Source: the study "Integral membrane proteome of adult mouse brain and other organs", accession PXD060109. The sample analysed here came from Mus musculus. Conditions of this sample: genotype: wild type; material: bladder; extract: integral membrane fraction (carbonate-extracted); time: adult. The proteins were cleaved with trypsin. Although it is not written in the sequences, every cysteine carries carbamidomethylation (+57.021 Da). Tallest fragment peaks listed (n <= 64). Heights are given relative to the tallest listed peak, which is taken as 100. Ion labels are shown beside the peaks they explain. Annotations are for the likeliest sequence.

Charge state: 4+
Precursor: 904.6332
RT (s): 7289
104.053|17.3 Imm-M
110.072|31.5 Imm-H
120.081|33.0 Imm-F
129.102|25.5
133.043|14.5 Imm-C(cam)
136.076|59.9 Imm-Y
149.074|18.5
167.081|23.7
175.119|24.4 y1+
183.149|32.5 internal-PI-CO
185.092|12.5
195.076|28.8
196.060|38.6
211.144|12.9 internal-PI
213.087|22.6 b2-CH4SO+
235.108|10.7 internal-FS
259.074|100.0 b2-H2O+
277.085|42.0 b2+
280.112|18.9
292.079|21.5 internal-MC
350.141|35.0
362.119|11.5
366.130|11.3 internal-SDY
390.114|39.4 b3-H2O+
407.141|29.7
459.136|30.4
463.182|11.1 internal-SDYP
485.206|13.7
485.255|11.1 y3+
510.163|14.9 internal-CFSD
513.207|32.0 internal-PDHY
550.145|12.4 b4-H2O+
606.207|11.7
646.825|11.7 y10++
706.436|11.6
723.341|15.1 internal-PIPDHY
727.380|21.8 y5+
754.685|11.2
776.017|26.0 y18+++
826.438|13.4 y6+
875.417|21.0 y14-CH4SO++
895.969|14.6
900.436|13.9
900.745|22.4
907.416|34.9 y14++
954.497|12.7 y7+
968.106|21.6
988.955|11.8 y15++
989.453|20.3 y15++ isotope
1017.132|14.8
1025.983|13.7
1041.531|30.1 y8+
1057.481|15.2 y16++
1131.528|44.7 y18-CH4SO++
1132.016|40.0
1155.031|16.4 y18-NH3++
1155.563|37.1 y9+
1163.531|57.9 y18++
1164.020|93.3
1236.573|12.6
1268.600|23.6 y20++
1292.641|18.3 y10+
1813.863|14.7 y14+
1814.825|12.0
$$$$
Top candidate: EM[+15.9949]MCFSDYPIPDHYPNYM[+15.9949]HNSQVLEYFR (0.98)
Modifications: oxidation on M2 and oxidation on M18
Chemical formula: C161H223N39O49S4
Calculated monoisotopic mass: 3614.5040 Da
Precursor mass error: -0.1 ppm
Share of listed intensity explained: 63%
Cleavages seen: 14 of 27
Protein: Flavin-containing monooxygenase 5 (Fmo5, P97872)
Position in protein: 66-93
Protein's organism: Mus musculus
Neutral mass: 3614.504 Da